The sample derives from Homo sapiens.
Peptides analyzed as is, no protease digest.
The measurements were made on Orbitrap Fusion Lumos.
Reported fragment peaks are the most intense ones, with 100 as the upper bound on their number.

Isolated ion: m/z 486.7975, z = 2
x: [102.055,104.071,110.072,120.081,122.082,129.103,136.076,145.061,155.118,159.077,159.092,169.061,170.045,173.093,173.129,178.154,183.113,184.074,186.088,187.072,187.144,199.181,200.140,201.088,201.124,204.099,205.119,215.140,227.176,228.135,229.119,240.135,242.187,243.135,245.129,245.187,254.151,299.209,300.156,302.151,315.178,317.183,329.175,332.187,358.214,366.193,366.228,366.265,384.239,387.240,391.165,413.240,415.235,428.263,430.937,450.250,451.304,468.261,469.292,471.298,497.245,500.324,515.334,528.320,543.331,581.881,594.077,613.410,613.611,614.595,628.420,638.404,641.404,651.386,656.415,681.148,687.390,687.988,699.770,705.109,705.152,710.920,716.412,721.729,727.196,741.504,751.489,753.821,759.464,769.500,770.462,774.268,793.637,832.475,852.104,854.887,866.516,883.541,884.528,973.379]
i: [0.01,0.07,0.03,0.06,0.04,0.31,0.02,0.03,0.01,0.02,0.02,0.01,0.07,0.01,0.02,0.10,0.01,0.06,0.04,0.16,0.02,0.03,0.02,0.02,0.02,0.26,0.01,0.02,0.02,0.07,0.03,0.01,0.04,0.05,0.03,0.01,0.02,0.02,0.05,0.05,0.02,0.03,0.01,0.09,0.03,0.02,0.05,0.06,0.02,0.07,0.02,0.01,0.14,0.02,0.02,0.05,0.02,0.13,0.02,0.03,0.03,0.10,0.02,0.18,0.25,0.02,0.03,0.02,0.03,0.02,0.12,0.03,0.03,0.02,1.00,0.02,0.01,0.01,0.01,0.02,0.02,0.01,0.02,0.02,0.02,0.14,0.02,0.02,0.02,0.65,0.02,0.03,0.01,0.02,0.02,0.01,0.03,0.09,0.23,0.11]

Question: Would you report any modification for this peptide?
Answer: None.

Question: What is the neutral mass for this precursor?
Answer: In daltons, 971.580, from (m/z − 1.00728) × 2.

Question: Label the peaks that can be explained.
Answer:
204.099 y2 +NA
317.183 y3 +L
242.187 b2 +KL
299.209 b3 +G
543.331 b5 +PF
656.415 b6 +L
769.500 b7 +L
883.541 b8 +N
186.088 y2-H2O
187.072 y2-NH3
300.156 y3-NH3
413.240 y4-NH3
638.404 b6-H2O
751.489 b7-H2O
866.516 b8-NH3
515.334 a5
628.420 a6
741.504 a7
199.181 int LL-CO
200.140 int LN-CO
227.176 int LL
228.135 int LN
245.129 int PF
302.151 int GPF
358.214 int PFL
415.235 int LGPF
471.298 int PFLL
120.081 imm F

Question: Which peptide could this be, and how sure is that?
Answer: KLGPFLLNA 0.99

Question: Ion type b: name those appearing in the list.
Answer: b2, b3, b5, b6, b7 and b8.

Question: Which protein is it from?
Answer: TRPM8 channel-associated factor 1 (TCAF1, Q9Y4C2), residues 281 to 289.